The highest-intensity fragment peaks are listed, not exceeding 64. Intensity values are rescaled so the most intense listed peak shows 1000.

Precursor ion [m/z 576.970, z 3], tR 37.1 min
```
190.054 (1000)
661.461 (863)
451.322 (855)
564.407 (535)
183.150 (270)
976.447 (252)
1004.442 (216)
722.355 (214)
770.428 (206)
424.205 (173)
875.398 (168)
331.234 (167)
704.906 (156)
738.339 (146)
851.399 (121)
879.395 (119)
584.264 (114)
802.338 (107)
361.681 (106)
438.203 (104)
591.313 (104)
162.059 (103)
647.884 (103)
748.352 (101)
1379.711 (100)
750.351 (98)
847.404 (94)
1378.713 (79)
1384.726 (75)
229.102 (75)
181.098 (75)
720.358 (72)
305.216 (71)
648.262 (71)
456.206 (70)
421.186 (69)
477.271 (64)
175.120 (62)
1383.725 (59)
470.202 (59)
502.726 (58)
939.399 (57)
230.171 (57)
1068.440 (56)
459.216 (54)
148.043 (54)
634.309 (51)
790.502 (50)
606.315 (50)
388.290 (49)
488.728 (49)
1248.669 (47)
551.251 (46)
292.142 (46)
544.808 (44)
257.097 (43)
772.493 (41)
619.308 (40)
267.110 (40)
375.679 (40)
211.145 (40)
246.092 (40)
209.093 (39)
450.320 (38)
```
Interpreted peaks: 451.322 y1 | 564.407 y2 | 661.461 y3 | 331.234 y3++ | 790.502 y4 | 647.884 y9++ | 704.906 y10++ | 770.428 y11++ | 190.054 b1 | 648.262 b5 | 802.338 b7 | 939.399 b8 | 470.202 b8++ | 1068.440 b9 | 772.493 y4-H2O | 257.097 b2-CH4SO | 584.264 b5-CH4SO | 738.339 b7-CH4SO | 875.398 b8-CH4SO | 1004.442 b9-CH4SO | 162.059 a1 | 183.150 int PL-CO | 211.145 int PL | 246.092 int MN | 267.110 int HE | 292.142 int PGH | 421.186 int PGHE | 459.216 int MNGR | 305.216 whole tag
Match: [Acetyl]-M[Oxidation]MNGRPGHEPLK[TMTpro]
Confidence: very high
Modified residues: acetylation on the N-terminus, oxidation on M1 and a TMTpro tag on K12
Share of listed intensity explained: 67%
Bond coverage: 9 of 11
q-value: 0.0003
From protein: NADH dehydrogenase [ubiquinone] 1 subunit C2 (Ndufc2, Q9CQ54)
Order not fixed by the main ion series: G4-R5, P6-G7

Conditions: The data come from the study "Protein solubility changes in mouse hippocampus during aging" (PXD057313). Organism(s): Mus musculus. Peptides were generated by digestion with trypsin. Mass spectrometer Orbitrap Exploris 480, fragmentation HCD.